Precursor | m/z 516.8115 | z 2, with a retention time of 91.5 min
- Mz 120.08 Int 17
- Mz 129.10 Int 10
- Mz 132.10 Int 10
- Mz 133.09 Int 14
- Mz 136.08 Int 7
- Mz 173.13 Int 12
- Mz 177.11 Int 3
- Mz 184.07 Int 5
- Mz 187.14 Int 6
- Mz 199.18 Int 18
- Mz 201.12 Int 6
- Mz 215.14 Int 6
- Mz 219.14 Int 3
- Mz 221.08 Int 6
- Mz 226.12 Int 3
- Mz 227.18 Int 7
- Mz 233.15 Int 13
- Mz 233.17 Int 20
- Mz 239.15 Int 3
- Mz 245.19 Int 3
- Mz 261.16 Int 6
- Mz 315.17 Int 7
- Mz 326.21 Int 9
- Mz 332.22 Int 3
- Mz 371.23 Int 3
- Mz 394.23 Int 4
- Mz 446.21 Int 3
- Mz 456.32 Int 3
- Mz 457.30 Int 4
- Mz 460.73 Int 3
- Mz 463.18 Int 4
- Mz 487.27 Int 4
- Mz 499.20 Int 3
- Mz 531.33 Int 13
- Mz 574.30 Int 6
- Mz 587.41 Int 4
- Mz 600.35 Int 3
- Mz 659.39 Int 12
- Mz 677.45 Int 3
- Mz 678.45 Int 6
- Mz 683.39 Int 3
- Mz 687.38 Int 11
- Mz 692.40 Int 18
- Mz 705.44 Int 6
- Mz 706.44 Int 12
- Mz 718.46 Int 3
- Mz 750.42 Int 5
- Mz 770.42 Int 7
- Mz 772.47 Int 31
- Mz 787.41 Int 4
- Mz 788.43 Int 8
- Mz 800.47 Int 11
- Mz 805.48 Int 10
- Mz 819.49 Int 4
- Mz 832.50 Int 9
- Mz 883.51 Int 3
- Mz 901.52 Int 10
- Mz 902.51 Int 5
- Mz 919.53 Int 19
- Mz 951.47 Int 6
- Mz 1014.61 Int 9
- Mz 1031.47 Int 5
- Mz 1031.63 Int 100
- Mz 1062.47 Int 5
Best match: LSNMKILTL [99%]
PTMs: none; Elemental formula: C46H85N11O13S; Precursor error: +3.4 ppm; Share of listed intensity explained: 33%; Cleavages seen: 8 of 8; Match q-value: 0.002; From protein: Poly [ADP-ribose] polymerase 1 (PARP1, P09874); Position in protein: 390-398; Neutral mass: 1031.608 Da; Order taken from the database: none
Peaks accounted for:
y1: 132.10
a2: 173.13
b2: 201.12
y2-H2O: 215.14
y2: 233.15
b3: 315.17
b4: 446.21
internal KILT: 456.32
internal NMKI: 487.27
b5: 574.30
y5: 587.41
a6: 659.39
b6: 687.38
y6: 718.46
a7: 772.47
b7: 800.47
y7: 832.50
b8-H2O: 883.51
b8: 901.52
y8-NH3: 902.51
y8: 919.53

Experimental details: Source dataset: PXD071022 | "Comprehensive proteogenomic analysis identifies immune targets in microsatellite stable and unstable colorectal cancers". Organism: Homo sapiens. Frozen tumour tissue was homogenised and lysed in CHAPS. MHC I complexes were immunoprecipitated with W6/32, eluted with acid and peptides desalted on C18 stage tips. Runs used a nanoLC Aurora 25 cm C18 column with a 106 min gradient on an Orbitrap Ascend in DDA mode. Conditions of this sample: material: primary tumor tissue (colon); clinical group: colorectal adenocarcinoma; extract: HLA class I peptides (W6/32 immunoprecipitation). No enzymatic digestion preceded the measurement of these peptides. For these measurements the instrument was Orbitrap Ascend.